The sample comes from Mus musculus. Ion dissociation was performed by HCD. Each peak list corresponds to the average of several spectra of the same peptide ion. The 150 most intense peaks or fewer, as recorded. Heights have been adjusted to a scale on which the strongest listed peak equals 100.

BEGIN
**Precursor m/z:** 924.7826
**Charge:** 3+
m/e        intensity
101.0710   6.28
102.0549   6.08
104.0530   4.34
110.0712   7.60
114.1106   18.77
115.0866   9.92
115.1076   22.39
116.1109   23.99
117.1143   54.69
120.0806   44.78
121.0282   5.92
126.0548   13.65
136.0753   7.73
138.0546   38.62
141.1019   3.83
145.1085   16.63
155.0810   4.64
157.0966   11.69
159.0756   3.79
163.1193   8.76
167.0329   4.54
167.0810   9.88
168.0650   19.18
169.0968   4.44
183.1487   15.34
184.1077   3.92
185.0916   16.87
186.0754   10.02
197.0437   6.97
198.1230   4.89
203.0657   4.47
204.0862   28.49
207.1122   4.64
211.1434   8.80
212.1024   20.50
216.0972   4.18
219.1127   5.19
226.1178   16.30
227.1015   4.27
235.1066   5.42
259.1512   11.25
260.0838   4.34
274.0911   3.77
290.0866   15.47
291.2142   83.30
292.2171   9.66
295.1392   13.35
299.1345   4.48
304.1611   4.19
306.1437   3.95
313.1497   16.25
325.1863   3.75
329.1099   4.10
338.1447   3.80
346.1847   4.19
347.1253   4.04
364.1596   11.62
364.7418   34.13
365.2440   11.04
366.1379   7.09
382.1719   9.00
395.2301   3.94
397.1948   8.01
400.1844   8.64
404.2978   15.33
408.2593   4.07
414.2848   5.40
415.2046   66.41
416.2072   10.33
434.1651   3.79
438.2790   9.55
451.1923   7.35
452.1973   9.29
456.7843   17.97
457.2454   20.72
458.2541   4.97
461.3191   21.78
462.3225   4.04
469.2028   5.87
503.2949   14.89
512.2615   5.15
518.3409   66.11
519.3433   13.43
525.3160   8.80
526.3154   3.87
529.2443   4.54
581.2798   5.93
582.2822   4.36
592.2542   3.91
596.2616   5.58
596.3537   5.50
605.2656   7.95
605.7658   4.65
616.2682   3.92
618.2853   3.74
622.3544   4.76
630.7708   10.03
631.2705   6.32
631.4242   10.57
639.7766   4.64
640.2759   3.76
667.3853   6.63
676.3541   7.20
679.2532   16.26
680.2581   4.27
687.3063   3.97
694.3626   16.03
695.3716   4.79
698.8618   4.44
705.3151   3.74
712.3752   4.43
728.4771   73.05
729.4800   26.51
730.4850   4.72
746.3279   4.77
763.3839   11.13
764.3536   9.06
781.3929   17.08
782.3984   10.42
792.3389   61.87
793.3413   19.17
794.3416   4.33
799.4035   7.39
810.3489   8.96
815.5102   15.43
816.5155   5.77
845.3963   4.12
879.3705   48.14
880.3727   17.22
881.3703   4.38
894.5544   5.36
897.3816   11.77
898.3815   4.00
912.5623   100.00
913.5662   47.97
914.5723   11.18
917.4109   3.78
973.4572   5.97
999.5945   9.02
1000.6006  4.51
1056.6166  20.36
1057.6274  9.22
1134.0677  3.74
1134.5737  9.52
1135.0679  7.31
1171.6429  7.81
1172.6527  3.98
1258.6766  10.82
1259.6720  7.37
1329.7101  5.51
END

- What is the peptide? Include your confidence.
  {"[+144.1021]-NSS[+79.9663]PSISPNTSFASDGSPSPLGGIK[+144.1021]": "probable, 95%"}

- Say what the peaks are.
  {"291.2142": "y1", "404.2978": "y2", "461.3191": "y3", "518.3409": "y4", "631.4242": "y5", "728.4771": "y6", "364.7418": "y6²⁺", "815.5102": "y7", "408.2593": "y7²⁺", "912.5623": "y8", "456.7843": "y8²⁺", "999.5945": "y9", "1056.6166": "y10", "1171.6429": "y11", "1258.6766": "y12", "1329.7101": "y13", "259.1512": "b1", "346.1847": "b2", "810.3489": "b6", "897.3816": "b7", "894.5544": "y8-H2O", "415.2046": "b3-H3PO4", "512.2615": "b4-H3PO4", "679.2532": "b5-H2O", "712.3752": "b6-H3PO4", "792.3389": "b6-H2O", "799.4035": "b7-H3PO4", "879.3705": "b7-H2O", "157.0966": "int(PS-CO)", "159.0756": "int(AS)", "167.0810": "int(PS-H2O)", "183.1487": "int(PL-CO)", "184.1077": "int(PN-CO)", "185.0916": "int(PS)", "203.0657": "int(SD)", "207.1122": "int(SF-CO)", "211.1434": "int(PL)", "212.1024": "int(PN)", "216.0972": "int(NT)", "219.1127": "int(FA)", "235.1066": "int(SF)", "260.0838": "int(SDG)", "295.1392": "int(PNT-H2O)", "299.1345": "int(SPN)", "306.1437": "int(SFA)", "313.1497": "int(PNT)", "325.1863": "int(PLGG)", "395.2301": "int(PSPL)", "400.1844": "int(SPNT)", "618.2853": "int(PNTSFA)", "120.0806": "imm. F", "145.1085": "intact tag", "114.1106": "tag reporter", "115.1076": "tag reporter", "116.1109": "tag reporter", "117.1143": "tag reporter", "292.2171": "y1 13C", "365.2440": "y6²⁺ 13C", "416.2072": "b3-H3PO4 13C", "462.3225": "y3 13C", "519.3433": "y4 13C", "680.2581": "b5-H2O 13C", "729.4800": "y6 13C", "730.4850": "y6 13C2", "793.3413": "b6-H2O 13C", "794.3416": "b6-H2O 13C2", "816.5155": "y7 13C", "880.3727": "b7-H2O 13C", "881.3703": "b7-H2O 13C2", "898.3815": "b7 13C", "913.5662": "y8 13C", "914.5723": "y8 13C2", "1000.6006": "y9 13C", "1057.6274": "y10 13C", "1172.6527": "y11 13C", "1259.6720": "y12 13C"}

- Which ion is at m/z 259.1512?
  It is b1 at m/z 259.1512: the first residue (N), charge 1+.